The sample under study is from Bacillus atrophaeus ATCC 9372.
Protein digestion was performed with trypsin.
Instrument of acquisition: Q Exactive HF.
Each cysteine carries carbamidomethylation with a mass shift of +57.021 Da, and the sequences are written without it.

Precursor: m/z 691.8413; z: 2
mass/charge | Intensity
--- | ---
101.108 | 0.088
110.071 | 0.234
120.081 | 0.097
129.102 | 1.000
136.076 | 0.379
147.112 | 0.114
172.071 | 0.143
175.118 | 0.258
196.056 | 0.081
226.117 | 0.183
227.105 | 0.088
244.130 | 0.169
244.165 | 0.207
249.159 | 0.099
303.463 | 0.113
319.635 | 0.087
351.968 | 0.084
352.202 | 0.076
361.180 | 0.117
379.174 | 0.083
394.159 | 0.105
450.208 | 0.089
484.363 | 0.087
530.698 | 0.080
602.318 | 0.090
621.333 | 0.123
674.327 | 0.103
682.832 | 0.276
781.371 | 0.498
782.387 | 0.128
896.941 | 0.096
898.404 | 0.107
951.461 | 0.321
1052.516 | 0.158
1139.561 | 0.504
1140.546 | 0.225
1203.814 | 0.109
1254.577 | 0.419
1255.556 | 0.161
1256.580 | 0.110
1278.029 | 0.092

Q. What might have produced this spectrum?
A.
1. KDSTGICFIGER	99%

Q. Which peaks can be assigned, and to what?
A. 101.108: a1; 120.081: immonium F; 175.118: y1; 226.117: b2-H2O; 227.105: b2-NH3; 244.130: b2; 361.180: y3; 602.318: b6; 621.333: y5; 682.832: p-H2O++; 781.371: y6; 951.461: y8; 1052.516: y9; 1139.561: y10; 1254.577: y11

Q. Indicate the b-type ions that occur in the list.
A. b2 and b6.

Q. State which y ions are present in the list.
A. y1, y3, y5, y6, y8, y9, y10 and y11.

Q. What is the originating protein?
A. tRNA-specific 2-thiouridylase MnmA (mnmA, A0ABM5LZ82), residues 194 to 205.

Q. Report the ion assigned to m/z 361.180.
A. m/z 361.180 is identified as y3, representing the last 3 residues (GER), charge 1+.